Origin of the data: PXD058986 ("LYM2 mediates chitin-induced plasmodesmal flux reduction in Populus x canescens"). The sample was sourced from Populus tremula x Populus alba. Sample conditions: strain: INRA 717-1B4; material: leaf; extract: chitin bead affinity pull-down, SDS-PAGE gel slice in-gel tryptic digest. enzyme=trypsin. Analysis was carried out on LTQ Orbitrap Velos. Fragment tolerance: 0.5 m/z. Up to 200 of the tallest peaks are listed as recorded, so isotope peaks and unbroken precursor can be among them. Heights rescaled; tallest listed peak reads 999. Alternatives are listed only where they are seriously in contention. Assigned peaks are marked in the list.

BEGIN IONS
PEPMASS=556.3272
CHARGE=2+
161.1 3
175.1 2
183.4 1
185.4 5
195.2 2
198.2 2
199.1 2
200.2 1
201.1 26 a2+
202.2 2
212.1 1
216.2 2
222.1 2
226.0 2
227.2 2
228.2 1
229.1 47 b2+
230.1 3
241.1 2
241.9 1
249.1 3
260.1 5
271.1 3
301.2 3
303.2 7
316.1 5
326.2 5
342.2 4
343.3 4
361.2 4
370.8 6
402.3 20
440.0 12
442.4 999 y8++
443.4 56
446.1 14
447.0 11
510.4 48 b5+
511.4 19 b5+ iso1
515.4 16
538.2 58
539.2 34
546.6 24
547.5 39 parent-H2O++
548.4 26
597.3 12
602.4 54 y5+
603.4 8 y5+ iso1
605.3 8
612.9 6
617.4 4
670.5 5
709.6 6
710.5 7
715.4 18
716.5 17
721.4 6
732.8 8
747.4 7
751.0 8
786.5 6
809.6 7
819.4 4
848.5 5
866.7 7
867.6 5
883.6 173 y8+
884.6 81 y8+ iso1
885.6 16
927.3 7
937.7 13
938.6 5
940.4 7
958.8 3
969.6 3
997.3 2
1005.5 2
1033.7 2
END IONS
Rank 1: VEPAISIVQR
Match confidence: very strong, 99%
Alternative assignments: -
Formula: C49H86N14O15; Calculated mass: 1110.6397 Da; Precursor mass error: +0.1 ppm; Explained intensity: 73%; Bonds covered: 2 of 9; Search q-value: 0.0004; Precursor neutral mass: 1110.640 Da; Residues whose order the peaks leave open: V1-E2, P3-I5, S6-R10